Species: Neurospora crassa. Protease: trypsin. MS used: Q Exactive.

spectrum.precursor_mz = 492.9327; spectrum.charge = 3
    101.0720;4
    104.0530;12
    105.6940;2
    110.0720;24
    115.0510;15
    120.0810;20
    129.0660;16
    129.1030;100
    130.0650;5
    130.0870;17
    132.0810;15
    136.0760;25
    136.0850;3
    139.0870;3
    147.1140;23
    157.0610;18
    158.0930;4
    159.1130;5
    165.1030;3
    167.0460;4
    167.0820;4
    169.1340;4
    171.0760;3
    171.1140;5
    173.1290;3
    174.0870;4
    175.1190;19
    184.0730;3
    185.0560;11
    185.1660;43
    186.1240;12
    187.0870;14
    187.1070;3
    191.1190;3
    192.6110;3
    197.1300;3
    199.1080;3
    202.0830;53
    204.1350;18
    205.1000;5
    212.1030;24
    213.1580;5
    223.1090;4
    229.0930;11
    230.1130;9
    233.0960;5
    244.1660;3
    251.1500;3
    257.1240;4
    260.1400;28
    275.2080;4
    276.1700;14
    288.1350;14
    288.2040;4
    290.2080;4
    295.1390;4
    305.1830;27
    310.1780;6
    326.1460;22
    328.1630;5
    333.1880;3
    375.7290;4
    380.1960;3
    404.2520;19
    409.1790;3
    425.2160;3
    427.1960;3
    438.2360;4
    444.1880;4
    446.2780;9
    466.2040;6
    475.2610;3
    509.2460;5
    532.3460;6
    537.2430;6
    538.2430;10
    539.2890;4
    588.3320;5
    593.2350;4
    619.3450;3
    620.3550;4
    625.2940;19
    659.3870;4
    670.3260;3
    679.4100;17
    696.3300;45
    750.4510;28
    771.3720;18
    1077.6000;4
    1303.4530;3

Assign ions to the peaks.
- 147.1140: y1
- 204.1350: y2
- 305.1830: y3
- 404.2520: y4
- 532.3460: y5
- 679.4100: y6
- 750.4510: y7
- 375.7290: y7(2+)
- 1077.6000: y10
- 202.0830: b2
- 129.1030: y1-H2O
- 130.0870: y1-NH3
- 186.1240: y2-H2O
- 187.1070: y2-NH3
- 184.0730: b2-H2O
- 185.0560: b2-NH3
- 174.0870: a2
- 326.1460: int. PNN
- 328.1630: int. NNV
- 425.2160: int. PNNV
- 427.1960: int. NTPN
- 446.2780: int. VAFK
- 120.0810: F immonium

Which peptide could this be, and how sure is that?
1) SNTPNNVAFKVTGK | 0.99

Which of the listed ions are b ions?
b2.

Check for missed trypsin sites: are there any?
1; cleavage was missed after K10.